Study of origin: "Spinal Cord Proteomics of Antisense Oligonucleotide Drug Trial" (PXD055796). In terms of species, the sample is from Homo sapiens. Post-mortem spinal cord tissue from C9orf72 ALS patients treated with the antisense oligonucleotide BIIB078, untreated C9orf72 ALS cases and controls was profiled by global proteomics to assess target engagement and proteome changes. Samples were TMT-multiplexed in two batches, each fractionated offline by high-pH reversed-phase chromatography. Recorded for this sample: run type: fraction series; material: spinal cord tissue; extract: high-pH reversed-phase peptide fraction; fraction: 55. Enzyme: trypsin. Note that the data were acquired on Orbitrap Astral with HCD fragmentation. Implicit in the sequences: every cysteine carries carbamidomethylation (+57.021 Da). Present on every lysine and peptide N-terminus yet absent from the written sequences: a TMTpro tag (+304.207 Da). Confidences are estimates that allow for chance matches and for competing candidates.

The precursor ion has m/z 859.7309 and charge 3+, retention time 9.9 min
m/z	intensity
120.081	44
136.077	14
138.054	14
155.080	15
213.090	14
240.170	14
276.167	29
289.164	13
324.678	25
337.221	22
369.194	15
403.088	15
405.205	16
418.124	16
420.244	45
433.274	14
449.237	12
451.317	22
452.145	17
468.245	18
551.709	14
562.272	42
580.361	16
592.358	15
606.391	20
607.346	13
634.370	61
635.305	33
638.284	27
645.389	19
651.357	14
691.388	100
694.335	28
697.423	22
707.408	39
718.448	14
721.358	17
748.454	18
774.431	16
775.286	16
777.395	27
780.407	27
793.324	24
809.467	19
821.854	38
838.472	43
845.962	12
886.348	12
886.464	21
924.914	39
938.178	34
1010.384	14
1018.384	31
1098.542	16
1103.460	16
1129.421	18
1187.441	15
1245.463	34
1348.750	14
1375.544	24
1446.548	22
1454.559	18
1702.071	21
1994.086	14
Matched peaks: 691.39 (b4), 634.37 (b3), 420.24 (b1), 120.08 (imm. F), 838.47 (b5), 562.27 (y4), 821.85 (y14++), 1018.38 (y8), 1375.54 (y11), 793.32 (y13++), 1129.42 (y9-NH3), 289.16 (y2), 886.35 (y7-NH3)
Top candidate: DLTGFPGPLNDQDN[-17.0265]EDCINR
Posterior probability: 70%